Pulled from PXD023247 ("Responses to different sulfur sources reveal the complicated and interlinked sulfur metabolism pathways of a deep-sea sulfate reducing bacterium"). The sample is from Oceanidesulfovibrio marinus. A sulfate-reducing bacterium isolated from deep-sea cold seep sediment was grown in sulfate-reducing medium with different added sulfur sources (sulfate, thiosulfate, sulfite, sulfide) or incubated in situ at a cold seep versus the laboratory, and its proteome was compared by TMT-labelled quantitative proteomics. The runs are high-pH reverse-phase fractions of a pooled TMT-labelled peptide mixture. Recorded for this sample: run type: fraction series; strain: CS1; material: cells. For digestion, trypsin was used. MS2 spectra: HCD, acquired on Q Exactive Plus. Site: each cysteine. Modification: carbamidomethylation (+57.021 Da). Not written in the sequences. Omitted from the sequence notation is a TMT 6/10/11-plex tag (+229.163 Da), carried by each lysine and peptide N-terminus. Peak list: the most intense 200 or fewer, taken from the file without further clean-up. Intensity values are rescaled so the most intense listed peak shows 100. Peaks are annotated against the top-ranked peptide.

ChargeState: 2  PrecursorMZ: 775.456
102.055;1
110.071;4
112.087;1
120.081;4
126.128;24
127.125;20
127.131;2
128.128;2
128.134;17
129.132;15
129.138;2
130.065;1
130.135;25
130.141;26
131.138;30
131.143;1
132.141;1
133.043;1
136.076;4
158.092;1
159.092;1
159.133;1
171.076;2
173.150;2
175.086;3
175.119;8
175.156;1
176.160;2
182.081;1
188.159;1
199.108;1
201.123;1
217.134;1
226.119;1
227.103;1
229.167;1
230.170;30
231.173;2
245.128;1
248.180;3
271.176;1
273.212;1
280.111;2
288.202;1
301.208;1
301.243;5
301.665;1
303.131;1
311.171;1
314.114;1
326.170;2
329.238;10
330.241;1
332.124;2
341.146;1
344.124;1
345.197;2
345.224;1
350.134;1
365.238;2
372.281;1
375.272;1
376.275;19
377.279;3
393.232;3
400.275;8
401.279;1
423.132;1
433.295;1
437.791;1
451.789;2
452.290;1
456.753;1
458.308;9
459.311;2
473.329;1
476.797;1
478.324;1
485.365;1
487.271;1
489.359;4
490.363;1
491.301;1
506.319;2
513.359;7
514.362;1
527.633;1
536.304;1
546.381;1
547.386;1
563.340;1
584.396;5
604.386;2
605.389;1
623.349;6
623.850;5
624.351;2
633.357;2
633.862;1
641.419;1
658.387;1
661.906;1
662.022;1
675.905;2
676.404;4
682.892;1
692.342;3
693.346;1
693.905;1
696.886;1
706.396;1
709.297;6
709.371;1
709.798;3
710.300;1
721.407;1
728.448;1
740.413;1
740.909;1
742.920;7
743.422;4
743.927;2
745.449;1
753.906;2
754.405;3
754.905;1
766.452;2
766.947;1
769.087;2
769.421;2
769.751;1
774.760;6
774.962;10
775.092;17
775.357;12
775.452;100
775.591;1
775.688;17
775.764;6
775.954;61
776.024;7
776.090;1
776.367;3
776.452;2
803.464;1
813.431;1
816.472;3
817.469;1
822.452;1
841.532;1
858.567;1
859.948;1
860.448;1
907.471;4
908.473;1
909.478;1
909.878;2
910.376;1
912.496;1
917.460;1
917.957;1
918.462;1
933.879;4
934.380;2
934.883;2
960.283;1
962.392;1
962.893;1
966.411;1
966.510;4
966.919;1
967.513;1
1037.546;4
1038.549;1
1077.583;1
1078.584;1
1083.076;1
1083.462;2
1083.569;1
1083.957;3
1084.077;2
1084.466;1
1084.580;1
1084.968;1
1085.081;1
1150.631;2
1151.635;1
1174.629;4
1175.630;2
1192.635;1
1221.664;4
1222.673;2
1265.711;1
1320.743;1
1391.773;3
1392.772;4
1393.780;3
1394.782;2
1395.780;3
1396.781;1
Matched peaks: 126.13 reporter ion | 127.13 reporter ion | 127.13 reporter ion | 128.13 reporter ion | 128.13 reporter ion | 129.13 reporter ion | 129.14 reporter ion | 130.14 reporter ion | 130.14 reporter ion | 131.14 reporter ion | 131.14 reporter ion | 132.14 reporter ion M+1 | 159.09 immonium W | 230.17 cleaved tag | 231.17 cleaved tag M+1 | 301.24 a1 | 329.24 b1 | 330.24 b1 M+1 | 372.28 a2 | 376.28 y1 | 377.28 y1 M+1 | 400.28 b2 | 401.28 b2 M+1 | 485.37 a3 | 491.30 y2 | 513.36 b3 | 514.36 b3 M+1 | 584.40 b4 | 641.42 b5 | 692.34 y3-NH3 | 693.35 y3-NH3 M+1 | 709.37 y3 | 728.45 b6 | 766.45 prec-H2O(2+) | 766.95 prec-H2O(2+) M+1 | 775.45 prec(2+) | 822.45 y4 | 841.53 b7 | 909.48 y5 | 966.51 y6 | 967.51 y6 M+1 | 1037.55 y7 | 1038.55 y7 M+1 | 1150.63 y8 | 1151.64 y8 M+1 | 1174.63 b9 | 1175.63 b9 M+1 | 1221.66 y9 | 1222.67 y9 M+1
Suggested sequence: VALAGSLW(+31.99)DK - 0.90
Modified residues: dioxidation on W8
Formula: C65[13C]8H118N14[15N]2O20
Theoretical neutral mass: 1548.8917 Da
Share of listed intensity explained: 51%
Bond coverage: 9 of 9
Precursor neutral mass: 1548.897 Da